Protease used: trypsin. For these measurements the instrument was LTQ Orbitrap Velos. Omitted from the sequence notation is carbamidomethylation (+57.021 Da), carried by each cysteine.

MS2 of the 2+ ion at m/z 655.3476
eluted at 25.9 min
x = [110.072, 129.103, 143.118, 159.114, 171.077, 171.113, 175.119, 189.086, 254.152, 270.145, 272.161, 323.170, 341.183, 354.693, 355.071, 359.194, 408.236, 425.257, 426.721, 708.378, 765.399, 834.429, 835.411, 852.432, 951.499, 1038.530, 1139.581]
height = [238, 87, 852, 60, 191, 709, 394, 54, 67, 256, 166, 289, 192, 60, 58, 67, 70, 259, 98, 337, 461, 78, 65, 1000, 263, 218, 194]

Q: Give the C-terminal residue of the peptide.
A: Arginine (R).

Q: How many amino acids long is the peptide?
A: Peptide length = 13 residues.

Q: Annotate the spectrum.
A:
y1	175.119
y3	425.257
y6	708.378
y6++	354.693
y7	765.399
y8	852.432
y8++	426.721
y9	951.499
y10	1038.530
y11	1139.581
b2	171.113
b3	272.161
b4	359.194
y3-NH3	408.236
y8-NH3	835.411
b3-H2O	254.152
b4-H2O	341.183
a2	143.118
TS-H2O internal	171.077
TS internal	189.086
immonium H	110.072

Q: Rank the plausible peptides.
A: AVTSVSGPGEHLR, 0.99

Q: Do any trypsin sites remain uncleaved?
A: No missed sites.

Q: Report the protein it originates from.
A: Thrombospondin-3 (THBS3, P49746), residues 834 to 846.

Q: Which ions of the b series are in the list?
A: b2, b3 and b4.

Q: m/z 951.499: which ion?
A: m/z 951.499 represents y9, namely the last 9 residues (VSGPGEHLR), charge 1+.